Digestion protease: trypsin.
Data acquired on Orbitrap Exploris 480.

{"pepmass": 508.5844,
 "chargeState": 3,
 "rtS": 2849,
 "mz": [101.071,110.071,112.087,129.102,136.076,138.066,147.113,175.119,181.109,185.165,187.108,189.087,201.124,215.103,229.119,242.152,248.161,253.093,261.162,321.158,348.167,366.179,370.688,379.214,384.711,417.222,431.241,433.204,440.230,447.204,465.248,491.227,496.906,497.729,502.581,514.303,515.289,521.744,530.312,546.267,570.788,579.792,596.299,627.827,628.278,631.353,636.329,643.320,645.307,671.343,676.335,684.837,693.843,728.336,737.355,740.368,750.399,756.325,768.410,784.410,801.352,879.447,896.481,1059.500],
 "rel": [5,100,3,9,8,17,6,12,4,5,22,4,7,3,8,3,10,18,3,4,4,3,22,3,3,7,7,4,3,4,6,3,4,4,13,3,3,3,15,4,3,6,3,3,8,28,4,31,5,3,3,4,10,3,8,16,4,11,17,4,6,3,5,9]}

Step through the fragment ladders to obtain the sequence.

For the precursor at m/z 508.5844 in charge state 3+, the neutral mass is 1522.731 Da.

y ions in order from the C-terminus, measured from water plus a proton (19.018):
y1 175.119: +156.101 = R
y3 417.222: +242.103 = possibly N + Q
y4 530.312: +113.090 = L/I
y5 631.353: +101.041 = T
y6 768.410: +137.057 = H
y7 896.481: +128.071 = Q
y8 1059.500: +163.019 = M(+31.99)
From the last y ion to the intact peptide (MH+): 464.24 = residues left unassigned

With a proton (1.007) as the starting point, the b ladder from the N-terminus reads:
b2 253.093: +252.086 = possibly D + H
b3 366.179: +113.086 = L/I
b4 465.248: +99.069 = V
b5 628.278: +163.030 = M(+31.99)
b6 756.325: +128.047 = Q

Together the steps give (252.086 Da)LVM(+31.99)QHTL(242.103 Da)R, with each open stretch written as its mass. Mass does not tell L from I, so L stands for either.

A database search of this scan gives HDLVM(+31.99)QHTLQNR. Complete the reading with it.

The gap of 252.086 is HD, calculated 252.086.
The gap of 242.103 is QN, calculated 242.102.
Total: 1522.731 Da calculated, 1522.731 Da from the precursor.

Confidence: 0.90
Peak labels: 175.119 is y1, 417.222 is y3, 530.312 is y4, 631.353 is y5, 768.410 is y6, 384.711 is y6++, 896.481 is y7, 1059.500 is y8, 579.792 is y9++, 636.329 is y10++, 693.843 is y11++, 253.093 is b2, 366.179 is b3, 465.248 is b4, 628.278 is b5, 756.325 is b6, 447.204 is b7++, 497.729 is b8++, 750.399 is y6-H2O, 879.447 is y7-NH3, 440.230 is y7-NH3++, 521.744 is y8-NH3++, 570.788 is y9-H2O++, 627.827 is y10-NH3++, 684.837 is y11-H2O++, 348.167 is b3-H2O, 502.581 is p-H2O+++, 201.124 is int(DL-CO), 229.119 is int(DL), 242.152 is int(LQ), 101.071 is immonium Q, 110.071 is immonium H, 112.087 is immonium R-NH3